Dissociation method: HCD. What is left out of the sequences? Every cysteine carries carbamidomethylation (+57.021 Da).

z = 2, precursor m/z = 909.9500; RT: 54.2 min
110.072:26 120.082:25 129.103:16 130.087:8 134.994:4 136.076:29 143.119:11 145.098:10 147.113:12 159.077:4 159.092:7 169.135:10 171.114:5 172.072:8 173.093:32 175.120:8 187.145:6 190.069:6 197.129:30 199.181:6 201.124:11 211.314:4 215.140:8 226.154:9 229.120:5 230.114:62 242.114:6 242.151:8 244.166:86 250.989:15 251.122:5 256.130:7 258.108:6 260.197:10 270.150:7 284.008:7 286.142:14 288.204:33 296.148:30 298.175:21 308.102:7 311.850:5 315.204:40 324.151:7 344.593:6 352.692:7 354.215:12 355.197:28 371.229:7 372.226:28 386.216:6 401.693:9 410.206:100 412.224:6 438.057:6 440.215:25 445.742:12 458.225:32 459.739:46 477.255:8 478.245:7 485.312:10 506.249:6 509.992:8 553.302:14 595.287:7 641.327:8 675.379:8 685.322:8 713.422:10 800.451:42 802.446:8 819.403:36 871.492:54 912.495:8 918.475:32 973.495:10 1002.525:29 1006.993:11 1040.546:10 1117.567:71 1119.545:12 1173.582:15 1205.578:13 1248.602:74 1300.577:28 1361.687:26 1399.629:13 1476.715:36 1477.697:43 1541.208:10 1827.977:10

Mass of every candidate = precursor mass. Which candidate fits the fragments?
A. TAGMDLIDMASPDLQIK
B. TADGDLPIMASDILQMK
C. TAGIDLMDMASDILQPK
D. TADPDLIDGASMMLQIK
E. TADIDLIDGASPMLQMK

Answer C: TAGIDLMDMASDILQPK.

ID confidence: very likely
Fragment ions: {"129.103": "y1-H2O", "130.087": "y1-NH3", "143.119": "internal GI-CO", "145.098": "a2", "147.113": "y1", "159.077": "internal AS", "171.114": "internal GI", "173.093": "b2", "201.124": "internal ID-CO", "226.154": "y2-H2O", "229.120": "internal ID", "230.114": "b3", "242.151": "internal LQ", "244.166": "y2", "286.142": "internal GID", "354.215": "y3-H2O", "355.197": "y3-NH3", "372.226": "y3", "440.215": "b5-H2O", "458.225": "b5", "485.312": "y4", "553.302": "b6-H2O", "713.422": "y6", "800.451": "y7", "871.492": "y8", "1002.525": "y9", "1117.567": "y10", "1248.602": "y11", "1361.687": "y12", "1476.715": "y13"}